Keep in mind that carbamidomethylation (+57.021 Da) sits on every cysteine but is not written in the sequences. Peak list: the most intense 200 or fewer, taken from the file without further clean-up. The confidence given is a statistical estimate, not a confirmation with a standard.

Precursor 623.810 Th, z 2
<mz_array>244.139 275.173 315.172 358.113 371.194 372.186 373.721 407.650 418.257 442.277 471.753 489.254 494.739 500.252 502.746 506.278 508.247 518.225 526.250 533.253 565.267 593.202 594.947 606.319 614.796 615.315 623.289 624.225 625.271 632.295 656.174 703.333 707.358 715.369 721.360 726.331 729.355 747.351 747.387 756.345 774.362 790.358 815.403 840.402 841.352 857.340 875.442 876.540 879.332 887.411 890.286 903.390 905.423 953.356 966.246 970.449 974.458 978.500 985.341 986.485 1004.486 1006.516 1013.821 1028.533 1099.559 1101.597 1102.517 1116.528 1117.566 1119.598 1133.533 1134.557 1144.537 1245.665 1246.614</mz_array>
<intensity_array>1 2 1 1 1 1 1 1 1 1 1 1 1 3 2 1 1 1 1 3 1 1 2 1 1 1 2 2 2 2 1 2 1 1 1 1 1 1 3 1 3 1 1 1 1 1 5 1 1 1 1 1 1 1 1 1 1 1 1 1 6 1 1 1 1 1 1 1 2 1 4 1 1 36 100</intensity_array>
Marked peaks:
parent	1246.614
y7	1004.486
y6	875.442
y8	1133.533
y5	747.387
y4	533.253
y7^2	502.746
y2	275.173
y7-H2O	986.485
parent-H2O^2	614.796
Plausible peptides: {"IEEQK[hydroxyisobutyryl]EEQK": "40%"}
Precursor neutral mass: 1245.605 Da

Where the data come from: Source organism: Mus musculus. Sample details: material: kidney. The protein sample was treated with trypsin for digestion. The instrument used was timsTOF Pro. Fragment m/z values are singly charged equivalents where a charge could be assigned, and as recorded otherwise.